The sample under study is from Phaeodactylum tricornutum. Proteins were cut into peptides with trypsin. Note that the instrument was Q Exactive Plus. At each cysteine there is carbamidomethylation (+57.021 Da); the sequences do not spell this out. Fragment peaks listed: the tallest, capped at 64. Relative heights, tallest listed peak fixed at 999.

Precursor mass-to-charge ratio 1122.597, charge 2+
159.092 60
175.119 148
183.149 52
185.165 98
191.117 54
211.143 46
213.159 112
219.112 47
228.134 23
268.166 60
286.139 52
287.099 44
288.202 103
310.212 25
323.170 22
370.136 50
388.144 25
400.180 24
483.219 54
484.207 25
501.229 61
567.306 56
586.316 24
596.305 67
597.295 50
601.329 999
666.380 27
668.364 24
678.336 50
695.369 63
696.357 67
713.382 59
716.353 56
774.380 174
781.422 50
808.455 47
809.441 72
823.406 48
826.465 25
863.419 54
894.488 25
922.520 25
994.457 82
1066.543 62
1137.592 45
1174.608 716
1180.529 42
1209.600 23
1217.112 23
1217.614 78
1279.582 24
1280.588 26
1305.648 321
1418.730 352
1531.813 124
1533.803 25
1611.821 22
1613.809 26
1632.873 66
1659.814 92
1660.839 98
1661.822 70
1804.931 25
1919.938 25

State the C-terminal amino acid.
Arginine, symbol R.

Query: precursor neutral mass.
Neutral mass: 2243.179 Da; formula: (m/z − 1.00728) × 2.

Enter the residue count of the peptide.
It has 20 residues.

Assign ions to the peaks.
* 175.119 = y1 +R
* 288.202 = y2 +L
* 601.329 = y5 +PSE
* 716.353 = y6 +D
* 863.419 = y7 +F
* 1174.608 = y10 +PTI
* 1305.648 = y11 +M
* 1418.730 = y12 +L
* 1531.813 = y13 +I
* 1632.873 = y14 +T
* 213.159 = b2 +LV
* 713.382 = b7
* 826.465 = b8 +I
* 695.369 = b7-H2O
* 696.357 = b7-NH3
* 808.455 = b8-H2O
* 809.441 = b8-NH3
* 922.520 = b9-NH3
* 185.165 = a2
* 286.139 = int. LDG
* 287.099 = int. DGN
* 388.144 = int. DGNT
* 400.180 = int. LDGN

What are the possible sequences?
LVLDGNTILMPTIFDPSELR, probability 0.99